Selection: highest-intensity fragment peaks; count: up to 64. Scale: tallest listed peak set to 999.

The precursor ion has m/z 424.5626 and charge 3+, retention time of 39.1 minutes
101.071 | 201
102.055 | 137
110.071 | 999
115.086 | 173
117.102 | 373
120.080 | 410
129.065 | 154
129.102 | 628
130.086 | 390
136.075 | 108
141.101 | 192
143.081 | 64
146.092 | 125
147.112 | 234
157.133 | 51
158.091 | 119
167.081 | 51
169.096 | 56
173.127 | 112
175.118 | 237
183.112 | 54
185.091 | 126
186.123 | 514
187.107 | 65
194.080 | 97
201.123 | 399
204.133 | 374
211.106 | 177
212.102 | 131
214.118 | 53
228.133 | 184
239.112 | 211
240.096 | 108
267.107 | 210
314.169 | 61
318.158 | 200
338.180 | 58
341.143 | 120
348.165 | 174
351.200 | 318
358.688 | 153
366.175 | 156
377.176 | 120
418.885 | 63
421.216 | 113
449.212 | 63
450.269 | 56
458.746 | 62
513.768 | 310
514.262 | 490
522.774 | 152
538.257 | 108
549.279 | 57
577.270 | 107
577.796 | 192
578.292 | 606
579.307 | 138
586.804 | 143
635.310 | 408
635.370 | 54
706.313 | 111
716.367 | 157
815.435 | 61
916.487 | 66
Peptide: VQQTVHEVFGK
ID confidence: 0.99
Modified residues: none
Calculated monoisotopic mass: 1270.6670 Da
Error: -0.8 ppm
Share of listed intensity explained: 70%
Cleavages seen: 10 of 10
Protein match: Bm13662, isoform a (bma-hsp-6, A0A0H5S7C6)
Location: 383-393
Neutral mass: 1270.666 Da
Fragment annotation: 101.071 (Imm-Q), 102.055 (Imm-E), 110.071 (Imm-H), 120.080 (Imm-F), 129.102 (y1-H2O), 130.086 (y1-NH3), 147.112 (y1), 173.127 (int TV-CO), 183.112 (int TV-H2O), 186.123 (y2-H2O), 187.107 (y2-NH3), 201.123 (int TV), 204.133 (y2), 211.106 (b2-NH3), 228.133 (b2), 239.112 (int HE-CO), 267.107 (int HE), 338.180 (b3-H2O), 348.165 (int VHE-H2O), 351.200 (y3), 358.688 (y6++), 366.175 (int VHE), 418.885 (p-NH3+++), 450.269 (y4), 458.746 (y8++), 513.768 (y9-H2O++), 514.262 (y9-NH3++), 522.774 (y9++), 577.796 (y10-H2O++), 578.292 (y10-NH3++), 579.307 (y5), 586.804 (y10++), 716.367 (y6), 815.435 (y7), 916.487 (y8)

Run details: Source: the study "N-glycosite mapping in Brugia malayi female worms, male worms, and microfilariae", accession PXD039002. Material from Brugia malayi was analysed. Sample details: material: whole worms; time: adult female; treatment: PNGase F deglycosylation in 18O water; extract: total tryptic peptides (no enrichment). Digestion protease: trypsin. Instrument and fragmentation method: Q Exactive, HCD.